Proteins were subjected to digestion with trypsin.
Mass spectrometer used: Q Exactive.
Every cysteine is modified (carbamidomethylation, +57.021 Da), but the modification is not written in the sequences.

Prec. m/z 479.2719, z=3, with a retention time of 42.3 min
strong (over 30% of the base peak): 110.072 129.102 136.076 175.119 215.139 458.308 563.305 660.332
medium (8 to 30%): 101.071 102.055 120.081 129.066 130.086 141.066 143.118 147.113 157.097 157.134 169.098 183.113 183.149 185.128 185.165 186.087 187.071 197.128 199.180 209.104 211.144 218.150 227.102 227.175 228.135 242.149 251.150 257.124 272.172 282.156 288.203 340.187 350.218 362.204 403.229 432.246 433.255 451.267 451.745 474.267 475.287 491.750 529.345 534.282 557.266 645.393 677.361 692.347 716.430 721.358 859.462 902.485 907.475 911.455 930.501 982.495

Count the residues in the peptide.
14 amino acid residues.

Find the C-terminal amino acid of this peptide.
Arginine, i.e. R.

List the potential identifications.
GVLVHASNEAGILR
Probability correct: 99%
Other possibilities: -

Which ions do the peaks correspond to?
- y1, 175.119
- y2, 288.203
- y4, 458.308
- y5, 529.345
- y8, 859.462
- y9, 930.501
- y10^2+, 534.282
- b2, 157.097
- a2, 129.102
- internal-AGI, 242.149
- internal-LVH, 350.218
- imm. E, 102.055
- imm. H, 110.072